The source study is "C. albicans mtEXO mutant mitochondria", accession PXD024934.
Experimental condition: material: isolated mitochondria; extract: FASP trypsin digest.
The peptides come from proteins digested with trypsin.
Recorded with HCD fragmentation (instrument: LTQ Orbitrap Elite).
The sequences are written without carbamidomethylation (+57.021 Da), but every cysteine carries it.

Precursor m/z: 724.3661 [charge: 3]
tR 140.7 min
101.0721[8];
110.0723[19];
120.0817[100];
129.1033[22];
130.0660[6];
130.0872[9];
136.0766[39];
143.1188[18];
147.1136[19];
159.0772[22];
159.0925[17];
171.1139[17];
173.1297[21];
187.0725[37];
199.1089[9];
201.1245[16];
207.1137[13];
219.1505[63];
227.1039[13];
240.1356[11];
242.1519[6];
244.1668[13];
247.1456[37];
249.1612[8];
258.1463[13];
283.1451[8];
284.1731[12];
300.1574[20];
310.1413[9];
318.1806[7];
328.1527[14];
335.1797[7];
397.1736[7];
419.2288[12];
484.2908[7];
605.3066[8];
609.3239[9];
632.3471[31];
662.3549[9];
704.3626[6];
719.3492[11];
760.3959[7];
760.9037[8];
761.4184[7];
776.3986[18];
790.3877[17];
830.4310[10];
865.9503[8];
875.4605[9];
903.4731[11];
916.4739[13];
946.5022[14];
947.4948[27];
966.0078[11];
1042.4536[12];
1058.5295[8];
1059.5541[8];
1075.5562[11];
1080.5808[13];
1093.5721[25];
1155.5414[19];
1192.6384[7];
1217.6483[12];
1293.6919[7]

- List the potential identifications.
  SFDTPHDELLILANWTGNK 0.99

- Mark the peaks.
  - y1, 147.1136
- y3, 318.1806
- y4, 419.2288
- y5, 605.3066
- y6, 719.3492
- y7, 790.3877
- y8, 903.4731
- b9, 1042.4536
- b10, 1155.5414
- y1-H2O, 129.1033
- y1-NH3, 130.0872
- a2, 207.1137
- immonium H, 110.0723
- immonium F, 120.0817
- immonium W, 159.0925
Another precursor seems to contribute: DALYTSPETVFAVYESLHK, 3+, precursor 724.03. Ions: b2 187.0725, y2 284.1731, b3 300.1574, y4 484.2908, y6 776.3986, y8 946.5022, y9 1093.5721, y10 1192.6384, y11 1293.6919